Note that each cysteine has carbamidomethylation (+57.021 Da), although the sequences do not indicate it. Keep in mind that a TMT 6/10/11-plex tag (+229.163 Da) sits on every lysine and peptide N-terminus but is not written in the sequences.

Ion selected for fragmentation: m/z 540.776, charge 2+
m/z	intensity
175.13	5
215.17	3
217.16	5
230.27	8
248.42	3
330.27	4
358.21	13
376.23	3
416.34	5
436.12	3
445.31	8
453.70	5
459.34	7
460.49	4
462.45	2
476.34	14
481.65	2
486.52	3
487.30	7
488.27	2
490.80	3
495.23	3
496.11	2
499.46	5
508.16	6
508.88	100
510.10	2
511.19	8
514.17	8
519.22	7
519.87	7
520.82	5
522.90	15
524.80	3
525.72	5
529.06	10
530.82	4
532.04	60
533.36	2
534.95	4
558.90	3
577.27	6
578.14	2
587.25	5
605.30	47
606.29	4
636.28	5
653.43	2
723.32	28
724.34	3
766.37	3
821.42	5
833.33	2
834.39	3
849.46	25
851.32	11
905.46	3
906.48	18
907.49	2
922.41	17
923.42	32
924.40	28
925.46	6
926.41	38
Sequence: QSCPFGR
Probability: 98%
Lower-ranked matches: none close
Molecular formula: C43[13C]4H74N13[15N]O13S; Theoretical neutral mass: 1079.5385 Da; Bond coverage: 5 of 6; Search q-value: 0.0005; Source protein: Dual specificity protein kinase TTK (TTK, P33981); Residues: 267-273; Protein's organism: Homo sapiens; Residues whose order the peaks leave open: P4-F5
Fragment assignments: y1 = 175.13; y2-NH3 = 215.17; a1 = 330.27; b1 = 358.21; b2 = 445.31; y4-NH3 = 459.34; y4 = 476.34; precursor-H2O^2 = 532.04; a3 = 577.27; b3-H2O = 587.25; b3 = 605.30; b3+i = 606.29; y5 = 636.28; y6 = 723.32; y6+i = 724.34; a5 = 821.42; b5 = 849.46; b6 = 906.48; b6+i = 907.49

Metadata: Organism of origin: Homo sapiens. The sample: fraction: 17. The digestion used trypsin. The instrument was Orbitrap Fusion Lumos, and the fragmentation method was CID. MS2 resolution: low (0.5 m/z tolerance).